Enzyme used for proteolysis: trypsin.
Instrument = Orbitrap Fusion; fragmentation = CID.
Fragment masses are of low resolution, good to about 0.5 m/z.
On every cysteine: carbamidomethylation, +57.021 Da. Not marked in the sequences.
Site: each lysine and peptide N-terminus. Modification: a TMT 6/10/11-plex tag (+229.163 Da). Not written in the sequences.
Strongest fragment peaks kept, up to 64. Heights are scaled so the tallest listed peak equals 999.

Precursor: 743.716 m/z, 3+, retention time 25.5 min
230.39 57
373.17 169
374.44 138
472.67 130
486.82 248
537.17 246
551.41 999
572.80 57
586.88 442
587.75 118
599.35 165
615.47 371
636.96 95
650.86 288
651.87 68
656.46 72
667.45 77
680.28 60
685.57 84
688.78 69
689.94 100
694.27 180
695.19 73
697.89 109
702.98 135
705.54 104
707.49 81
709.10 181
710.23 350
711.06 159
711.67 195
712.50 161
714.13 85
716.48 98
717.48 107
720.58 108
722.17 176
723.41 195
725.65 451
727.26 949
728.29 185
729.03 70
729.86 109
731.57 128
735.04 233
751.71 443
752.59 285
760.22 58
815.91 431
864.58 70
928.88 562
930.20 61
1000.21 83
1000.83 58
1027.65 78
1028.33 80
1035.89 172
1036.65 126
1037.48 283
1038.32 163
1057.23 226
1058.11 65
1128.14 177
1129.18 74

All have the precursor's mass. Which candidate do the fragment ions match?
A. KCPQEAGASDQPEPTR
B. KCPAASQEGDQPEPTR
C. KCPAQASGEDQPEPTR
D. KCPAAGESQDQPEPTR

KCPQEAGASDQPEPTR, labeled A. The b and y ions that match come to 19 for A, 12 for B, 11 for C and 13 for D.

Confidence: 99%
Peak identities: 551.41 [b_5++], 727.26 [y_6], 928.88 [b_13++], 751.71 [b_10++], 586.88 [b_6++], 815.91 [b_11++], 615.47 [b_7++], 710.23 [y_6-NH3], 650.86 [b_8++], 486.82 [b_4++], 1057.23 [y_10], 728.29 [y_6 iso1], 694.27 [b_9++], 373.17 [y_3], 599.35 [y_5], 711.06 [y_6-NH3 iso1], 1000.21 [y_9], 1028.33 [b_15++], 864.58 [b_12++], 1058.11 [y_10 iso1]